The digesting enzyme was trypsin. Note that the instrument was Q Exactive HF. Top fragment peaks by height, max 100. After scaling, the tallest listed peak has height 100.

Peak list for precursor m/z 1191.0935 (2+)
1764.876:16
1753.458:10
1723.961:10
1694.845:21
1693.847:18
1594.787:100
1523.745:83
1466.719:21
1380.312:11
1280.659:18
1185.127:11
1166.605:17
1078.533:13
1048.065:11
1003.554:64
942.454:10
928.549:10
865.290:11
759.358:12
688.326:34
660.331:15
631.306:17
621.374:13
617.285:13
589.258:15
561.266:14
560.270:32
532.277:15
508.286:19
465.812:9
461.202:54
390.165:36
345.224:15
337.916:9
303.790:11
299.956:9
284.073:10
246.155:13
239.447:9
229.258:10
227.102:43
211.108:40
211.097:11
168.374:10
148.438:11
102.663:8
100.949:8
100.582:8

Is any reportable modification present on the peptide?
No, none to report.

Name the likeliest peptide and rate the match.
QVPEYAVAGGENYPGEVLYVAR 99%

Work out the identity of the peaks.
246.155  y(2) +AR
345.224  y(3) +V
508.286  y(4) +Y
621.374  y(5) +L
1003.554  y(9)
1166.605  y(10) +Y
1280.659  y(11) +N
1466.719  y(13) +GE
1523.745  y(14) +G
1594.787  y(15) +A
1693.847  y(16) +V
1764.876  y(17) +A
617.285  b(5)
688.326  b(6) +A
211.108  b(2)-NH3
660.331  a(6)
227.102  PE internal
390.165  PEY internal
461.202  PEYA internal
560.270  PEYAV internal
631.306  PEYAVA internal
1694.845  y(16) M+1

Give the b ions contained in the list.
b5 and b6.

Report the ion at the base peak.
The ion observed at m/z 1594.787 is y(15). It represents the last 15 residues (AGGENYPGEVLYVAR), charge 1+.